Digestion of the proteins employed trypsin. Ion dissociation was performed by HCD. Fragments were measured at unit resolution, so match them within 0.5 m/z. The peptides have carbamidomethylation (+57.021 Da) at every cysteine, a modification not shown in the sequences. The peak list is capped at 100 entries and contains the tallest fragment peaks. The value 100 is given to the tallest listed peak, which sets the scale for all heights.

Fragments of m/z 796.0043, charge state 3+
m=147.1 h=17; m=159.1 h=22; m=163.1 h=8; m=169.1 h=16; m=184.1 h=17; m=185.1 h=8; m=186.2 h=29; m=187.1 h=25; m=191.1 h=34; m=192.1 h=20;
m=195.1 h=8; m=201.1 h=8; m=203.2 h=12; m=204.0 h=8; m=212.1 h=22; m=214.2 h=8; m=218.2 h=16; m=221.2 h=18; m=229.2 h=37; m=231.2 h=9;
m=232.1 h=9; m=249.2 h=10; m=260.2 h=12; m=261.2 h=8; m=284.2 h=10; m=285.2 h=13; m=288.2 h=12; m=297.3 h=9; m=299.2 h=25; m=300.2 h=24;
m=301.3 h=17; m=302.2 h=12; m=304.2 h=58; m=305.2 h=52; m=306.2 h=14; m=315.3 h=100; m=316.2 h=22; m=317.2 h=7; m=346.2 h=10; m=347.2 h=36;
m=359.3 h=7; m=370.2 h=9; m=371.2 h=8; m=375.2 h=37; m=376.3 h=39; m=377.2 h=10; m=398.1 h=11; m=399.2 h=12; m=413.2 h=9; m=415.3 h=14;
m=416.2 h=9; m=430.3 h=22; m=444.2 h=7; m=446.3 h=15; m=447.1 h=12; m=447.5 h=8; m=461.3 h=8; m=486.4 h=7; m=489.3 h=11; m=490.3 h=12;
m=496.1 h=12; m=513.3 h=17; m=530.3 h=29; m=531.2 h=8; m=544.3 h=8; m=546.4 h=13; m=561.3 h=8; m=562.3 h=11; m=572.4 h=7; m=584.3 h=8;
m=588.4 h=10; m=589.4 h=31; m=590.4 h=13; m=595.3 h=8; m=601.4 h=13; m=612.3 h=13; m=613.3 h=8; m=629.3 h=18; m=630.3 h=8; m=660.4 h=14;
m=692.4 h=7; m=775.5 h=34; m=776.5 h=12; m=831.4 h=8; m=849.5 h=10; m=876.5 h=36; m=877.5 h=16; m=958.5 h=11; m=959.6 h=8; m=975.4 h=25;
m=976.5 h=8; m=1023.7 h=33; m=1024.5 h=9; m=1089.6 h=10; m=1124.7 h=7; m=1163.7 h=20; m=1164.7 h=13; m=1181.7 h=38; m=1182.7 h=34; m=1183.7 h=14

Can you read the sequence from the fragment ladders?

The neutral mass calculated from the precursor m/z 796.0043 and charge 3+ is 2384.991 Da.

y ladder (C-terminus first), start = water + proton (19.018):
y1 147.1: +128.1 = K/Q
y2 218.2: +71.1 = A
y3 315.3: +97.1 = P
y4 430.3: +115.0 = D
y6 660.4: +230.1 = a gap, perhaps D + D, or E + T, or M + V
y7 775.5: +115.1 = D
y8 876.5: +101.0 = T
y9 1023.7: +147.2 = F
y10 1124.7: +101.0 = T
y11 1181.7: +57.0 = G
Intact peptide (MH+) less the final y ion: 1204.3 = a stretch that the mass alone does not identify

b series from the N-terminal end, starting value H+ (1.007):
b2 229.2: +228.2 = a gap, perhaps D + L/I, or E + V, or M + P, or N + N
b3 415.3: +186.1 = W
b4 530.3: +115.0 = D
b5 629.3: +99.0 = V
b? 975.4: +346.1 = a gap, perhaps C(+57.02) + W

Across the two ladders, b 975.4 to the complement of y 1181.7: 229.9 = a gap, perhaps D + D, or E + T, or M + V

What the steps support is [228.2]WDV[346.1][229.9]GTFTD[230.1]DPA(K/Q); they leave the rest open.

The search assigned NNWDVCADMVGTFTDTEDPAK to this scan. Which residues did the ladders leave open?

NN accounts for the 228.2 gap (calc. 228.086).
C[Carbamidomethyl]AD accounts for the 346.1 gap (calc. 346.095).
MV accounts for the 229.9 gap (calc. 230.109).
TE accounts for the 230.1 gap (calc. 230.090).
The whole peptide comes to 2384.989 Da, against 2384.991 measured.

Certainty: 0.99
Explained peaks:
* 147.1 = y1
* 159.1 = imm. W
* 201.1 = a2
* 212.1 = b2-NH3
* 218.2 = y2
* 229.2 = b2
* 297.3 = y3-H2O
* 315.3 = y3
* 413.2 = y4-NH3
* 415.3 = b3
* 430.3 = y4
* 513.3 = b4-NH3
* 530.3 = b4
* 531.2 = b4 13C
* 601.4 = a5
* 612.3 = b5-NH3
* 629.3 = b5
* 630.3 = b5 13C
* 660.4 = y6
* 775.5 = y7
* 776.5 = y7 13C
* 876.5 = y8
* 877.5 = y8 13C
* 975.4 = b8
* 976.5 = b8 13C
* 1023.7 = y9
* 1024.5 = y9 13C
* 1124.7 = y10
* 1181.7 = y11
* 1182.7 = y11 13C